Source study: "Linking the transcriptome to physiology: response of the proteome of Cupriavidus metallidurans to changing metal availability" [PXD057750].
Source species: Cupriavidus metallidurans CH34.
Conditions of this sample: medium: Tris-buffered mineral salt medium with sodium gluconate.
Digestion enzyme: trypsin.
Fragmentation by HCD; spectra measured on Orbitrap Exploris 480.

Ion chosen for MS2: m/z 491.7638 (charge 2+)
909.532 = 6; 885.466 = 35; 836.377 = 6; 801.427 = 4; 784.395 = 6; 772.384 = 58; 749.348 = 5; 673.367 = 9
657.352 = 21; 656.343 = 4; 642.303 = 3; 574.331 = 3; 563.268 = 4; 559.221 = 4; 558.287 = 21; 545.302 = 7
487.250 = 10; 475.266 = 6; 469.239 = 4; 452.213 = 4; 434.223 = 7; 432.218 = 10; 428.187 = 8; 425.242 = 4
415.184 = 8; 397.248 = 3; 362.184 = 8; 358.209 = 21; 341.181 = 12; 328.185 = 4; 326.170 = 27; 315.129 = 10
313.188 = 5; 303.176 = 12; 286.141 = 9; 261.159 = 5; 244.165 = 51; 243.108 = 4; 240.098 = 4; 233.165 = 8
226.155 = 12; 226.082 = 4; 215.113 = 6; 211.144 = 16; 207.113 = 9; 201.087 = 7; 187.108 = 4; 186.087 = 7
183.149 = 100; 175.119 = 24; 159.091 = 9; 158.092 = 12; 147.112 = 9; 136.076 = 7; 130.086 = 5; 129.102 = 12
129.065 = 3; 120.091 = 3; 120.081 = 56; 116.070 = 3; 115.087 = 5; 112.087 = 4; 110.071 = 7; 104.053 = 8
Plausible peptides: {"PLDVAENPK": "99%"}
Mods: none; Molecular formula: C43H71N11O15; Monoisotopic mass: 981.5131 Da; Error: -0.1 ppm; Explained intensity: 59%; Bonds covered: 8 of 8; From protein: Lipoprotein (metQ, Q1LDX5); Residues: 168-176; Organism: Cupriavidus metallidurans; Neutral mass: 981.513 Da; Cleavage: one end was not made by the enzyme; Residues whose order the peaks leave open: none
Annotated peaks:
909.532 = 6 unassigned; 885.466 = 35 y8; 836.377 = 6 unassigned; 801.427 = 4 unassigned; 784.395 = 6 unassigned; 772.384 = 58 y7; 749.348 = 5 unassigned; 673.367 = 9 unassigned
657.352 = 21 y6; 656.343 = 4 unassigned; 642.303 = 3 unassigned; 574.331 = 3 unassigned; 563.268 = 4 unassigned; 559.221 = 4 unassigned; 558.287 = 21 y5; 545.302 = 7 unassigned
487.250 = 10 y4; 475.266 = 6 unassigned; 469.239 = 4 y4-H2O; 452.213 = 4 unassigned; 434.223 = 7 unassigned; 432.218 = 10 unassigned; 428.187 = 8 unassigned; 425.242 = 4 b4
415.184 = 8 int. DVAE; 397.248 = 3 unassigned; 362.184 = 8 unassigned; 358.209 = 21 y3; 341.181 = 12 y3-NH3; 328.185 = 4 int. LDV; 326.170 = 27 b3; 315.129 = 10 int. AEN
313.188 = 5 unassigned; 303.176 = 12 unassigned; 286.141 = 9 int. DVA; 261.159 = 5 unassigned; 244.165 = 51 y2; 243.108 = 4 unassigned; 240.098 = 4 unassigned; 233.165 = 8 unassigned
226.155 = 12 y2-H2O; 226.082 = 4 unassigned; 215.113 = 6 unassigned; 211.144 = 16 b2; 207.113 = 9 unassigned; 201.087 = 7 int. AE; 187.108 = 4 unassigned; 186.087 = 7 unassigned
183.149 = 100 a2; 175.119 = 24 unassigned; 159.091 = 9 unassigned; 158.092 = 12 unassigned; 147.112 = 9 y1; 136.076 = 7 unassigned; 130.086 = 5 y1-NH3; 129.102 = 12 y1-H2O
129.065 = 3 unassigned; 120.091 = 3 unassigned; 120.081 = 56 unassigned; 116.070 = 3 unassigned; 115.087 = 5 unassigned; 112.087 = 4 unassigned; 110.071 = 7 unassigned; 104.053 = 8 unassigned